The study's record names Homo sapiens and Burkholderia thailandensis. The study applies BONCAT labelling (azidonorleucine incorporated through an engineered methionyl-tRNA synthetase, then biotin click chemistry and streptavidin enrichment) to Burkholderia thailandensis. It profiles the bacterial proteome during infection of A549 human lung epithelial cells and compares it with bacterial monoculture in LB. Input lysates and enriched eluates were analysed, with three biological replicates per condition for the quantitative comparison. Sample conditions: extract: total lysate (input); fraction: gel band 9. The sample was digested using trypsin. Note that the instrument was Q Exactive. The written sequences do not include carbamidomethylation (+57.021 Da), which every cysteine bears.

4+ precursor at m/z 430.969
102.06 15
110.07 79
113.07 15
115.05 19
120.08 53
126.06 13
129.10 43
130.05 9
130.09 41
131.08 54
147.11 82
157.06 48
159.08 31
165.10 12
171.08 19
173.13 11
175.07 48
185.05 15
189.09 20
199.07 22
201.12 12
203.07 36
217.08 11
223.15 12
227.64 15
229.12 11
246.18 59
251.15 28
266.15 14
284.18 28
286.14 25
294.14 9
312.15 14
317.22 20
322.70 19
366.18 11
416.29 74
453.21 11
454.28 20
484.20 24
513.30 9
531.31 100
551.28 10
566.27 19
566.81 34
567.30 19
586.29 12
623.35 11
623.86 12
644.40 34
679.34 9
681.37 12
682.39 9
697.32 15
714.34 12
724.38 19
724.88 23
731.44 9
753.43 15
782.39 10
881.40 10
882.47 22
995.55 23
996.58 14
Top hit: ASDSDIHLEADIHAVK (0.99)
Mods: none | Theoretical neutral mass: 1719.8428 Da | Explained intensity: 42% | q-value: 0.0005 | From protein: Fe2+ transport family protein (C7S16_5185, A0AAW9CQG2) | Protein positions: 59-74 | Species: Burkholderia thailandensis | Neutral mass: 1719.847 Da
Explained peaks: immonium E = 102.06, immonium H = 110.07, y1-H2O = 129.10, y1-NH3 = 130.09, a2 = 131.08, y1 = 147.11, b2 = 159.08, y4 2+ = 227.64, y2 = 246.18, y5 2+ = 284.18, y3 = 317.22, int(DIH) = 366.18, int(SDIH) = 453.21, y4 = 454.28, y10 2+ = 566.81, y11 2+ = 623.35, y6 = 682.39, y13 2+ = 724.38, y13 2+ isotope = 724.88, y7 = 753.43, y8 = 882.47, y9 = 995.55